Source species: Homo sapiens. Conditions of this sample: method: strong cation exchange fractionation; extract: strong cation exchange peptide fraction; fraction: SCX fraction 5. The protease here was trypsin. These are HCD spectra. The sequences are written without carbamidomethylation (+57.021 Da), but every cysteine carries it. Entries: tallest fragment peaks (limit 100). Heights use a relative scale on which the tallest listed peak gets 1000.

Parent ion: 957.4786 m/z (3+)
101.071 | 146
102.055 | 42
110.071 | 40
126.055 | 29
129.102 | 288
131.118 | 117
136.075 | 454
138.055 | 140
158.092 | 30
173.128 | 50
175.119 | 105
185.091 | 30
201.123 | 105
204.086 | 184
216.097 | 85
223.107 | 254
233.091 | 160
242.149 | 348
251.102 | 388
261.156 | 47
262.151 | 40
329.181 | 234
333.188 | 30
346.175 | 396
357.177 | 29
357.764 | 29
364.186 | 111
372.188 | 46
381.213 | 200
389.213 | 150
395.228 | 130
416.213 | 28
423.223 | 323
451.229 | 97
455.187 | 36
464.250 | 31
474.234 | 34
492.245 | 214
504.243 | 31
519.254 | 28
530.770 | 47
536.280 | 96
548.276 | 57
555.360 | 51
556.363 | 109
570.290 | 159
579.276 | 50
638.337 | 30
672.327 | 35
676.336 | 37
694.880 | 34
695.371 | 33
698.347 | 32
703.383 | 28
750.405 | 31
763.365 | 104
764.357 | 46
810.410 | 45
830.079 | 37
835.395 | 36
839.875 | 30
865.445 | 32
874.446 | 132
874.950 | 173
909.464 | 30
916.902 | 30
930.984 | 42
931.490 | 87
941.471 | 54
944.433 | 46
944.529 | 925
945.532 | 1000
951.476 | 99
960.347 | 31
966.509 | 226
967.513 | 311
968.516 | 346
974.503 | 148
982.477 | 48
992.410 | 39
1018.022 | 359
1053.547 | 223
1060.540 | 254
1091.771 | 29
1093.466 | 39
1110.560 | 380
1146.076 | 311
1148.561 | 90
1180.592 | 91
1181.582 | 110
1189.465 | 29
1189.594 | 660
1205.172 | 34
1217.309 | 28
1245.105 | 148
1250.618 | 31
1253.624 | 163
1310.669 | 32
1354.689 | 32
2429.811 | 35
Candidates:
1. YSLQSANASSLSSGQLKSPSLSQSQASR isolated at M+1 [good]
Explained intensity: 53%; Backbone bonds with an ion: 19 of 27; Source protein: Activity-dependent neuroprotector homeobox protein (ADNP, Q9H2P0); Order not shown by the fragments: Y1-S2, S12-Q15, K17-S18, P19-L21, S24-Q25
Ion assignments:
imm(Q)	101.07
imm(Y)	136.08
y1-17	158.09
internal SL-28	173.13
y1	175.12
internal SP	185.09
internal SL	201.12
internal QS	216.10
a2	223.11
b2-18	233.09
internal LQ	242.15
b2	251.10
y2	262.15
internal SLQ	329.18
y3	333.19
b3-18	346.18
b3	364.19
internal SLQS	416.21
a4	464.25
b4-18	474.23
b4	492.25
y10^2+	530.77
y5	548.28
b5	579.28
y12^2+	638.34
y6	676.34
y13^2+	694.88
y7	763.37
b7	764.36
b8	835.40
y17-18^2+	865.45
y17^2+	874.45
y17^2+ isotope	874.95
y18^2+	930.98
y18^2+ isotope	931.49
p-17^3+	951.48
y19^2+	974.50
y20^2+	1018.02
y21^2+	1053.55
y10	1060.54
y22^2+	1110.56
y23^2+	1146.08
y24-18^2+	1180.59
y24^2+	1189.59
y25-17^2+	1245.11
y25^2+	1253.62